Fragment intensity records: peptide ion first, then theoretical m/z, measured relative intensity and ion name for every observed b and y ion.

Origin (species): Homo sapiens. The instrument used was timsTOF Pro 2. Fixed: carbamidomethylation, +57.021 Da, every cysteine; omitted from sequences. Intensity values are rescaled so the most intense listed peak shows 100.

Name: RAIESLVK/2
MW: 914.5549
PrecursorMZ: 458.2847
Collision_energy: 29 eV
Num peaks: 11
246.181 47 y2
341.230 41 b3
359.265 45 y3
446.297 26 y4
470.272 100 b4
557.304 70 b5
575.340 34 y5
670.388 70 b6
688.424 29 y6
759.461 44 y7
769.457 89 b7

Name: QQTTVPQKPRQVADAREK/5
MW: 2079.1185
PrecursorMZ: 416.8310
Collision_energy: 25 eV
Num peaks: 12
309.664 100 y5^2
458.746 87 y8^2
459.220 38 b4
503.294 56 y4
585.323 88 y10^2
618.321 64 y5
649.370 55 y11^2
689.358 69 y6
713.400 79 y12^2
761.926 88 y13^2
788.426 51 y7
789.423 35 b14^2

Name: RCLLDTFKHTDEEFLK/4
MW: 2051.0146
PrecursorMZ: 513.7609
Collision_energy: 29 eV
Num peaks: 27
260.197 29 y2
317.139 69 b2
407.265 100 y3
430.223 68 b3
509.746 30 y8^2
536.308 26 y4
543.307 44 b4
573.793 29 y9^2
586.306 20 b9^2
636.830 52 b10^2
647.327 29 y10^2
658.334 28 b5
665.350 26 y5
694.343 33 b11^2
697.851 33 y11^2
755.365 31 y12^2
758.864 28 b12^2
759.382 21 b6
780.377 21 y6
811.907 22 y13^2
823.386 32 b13^2
881.425 19 y7
896.920 50 b14^2
906.450 19 b7
1018.484 20 y8
1034.545 22 b8
1146.579 24 y9

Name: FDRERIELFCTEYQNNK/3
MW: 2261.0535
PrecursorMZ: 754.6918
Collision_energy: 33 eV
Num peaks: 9
419.204 62 b3
473.741 100 b7^2
603.817 89 b9^2
666.321 80 y5
683.832 54 b10^2
880.409 55 b13^2
944.438 93 b14^2
1056.442 27 y8
1058.481 63 b16^2

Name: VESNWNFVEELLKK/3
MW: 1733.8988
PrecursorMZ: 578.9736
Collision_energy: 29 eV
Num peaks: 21
229.118 32 b2
275.208 74 y2
380.234 55 y6^2
388.292 28 y3
430.193 31 b4
501.376 31 y4
503.303 43 y8^2
560.324 52 y9^2
616.273 33 b5
630.419 41 y5
710.385 24 y11^2
730.315 27 b6
753.901 48 y12^2
759.461 41 y6
818.422 100 y13^2
858.529 10 y7
877.384 38 b7
976.452 5 b8
1005.598 19 y8
1119.641 24 y9
1305.720 23 y10

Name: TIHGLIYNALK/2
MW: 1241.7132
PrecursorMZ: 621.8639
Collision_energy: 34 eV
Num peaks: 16
260.197 64 y2
331.234 60 y3
352.198 56 b3
409.219 59 b4
445.277 58 y4
522.303 62 b5
608.340 29 y5
635.388 30 b6
721.424 45 y6
798.451 26 b7
834.508 41 y7
891.530 49 y8
912.494 29 b8
983.531 14 b9
1028.589 100 y9
1096.615 30 b10

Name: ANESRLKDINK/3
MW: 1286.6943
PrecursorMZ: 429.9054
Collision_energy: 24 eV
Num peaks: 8
374.240 30 y3
443.777 6 y7^2
487.293 47 y8^2
489.267 24 y4
551.814 100 y9^2
608.836 51 y10^2
671.347 24 b6
730.446 22 y6

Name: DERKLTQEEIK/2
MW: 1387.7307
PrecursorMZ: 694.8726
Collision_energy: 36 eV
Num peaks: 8
260.197 90 y2
646.341 100 y5
743.405 76 b6
747.388 74 y6
871.463 68 b7
1000.506 100 b8
1129.548 69 b9
1242.632 38 b10

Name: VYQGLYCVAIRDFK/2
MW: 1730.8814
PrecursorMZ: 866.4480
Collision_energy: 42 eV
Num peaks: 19
263.139 100 b2
294.181 96 y2
391.198 97 b3
448.219 51 b4
561.303 47 b5
565.309 74 y4
678.393 26 y5
724.366 35 b6
749.430 45 y6
848.499 28 y7
983.466 33 b8
1008.530 32 y8
1171.593 77 y9
1284.677 37 y10
1323.688 55 b11
1341.698 34 y11
1438.715 21 b12
1469.757 32 y12
1585.783 49 b13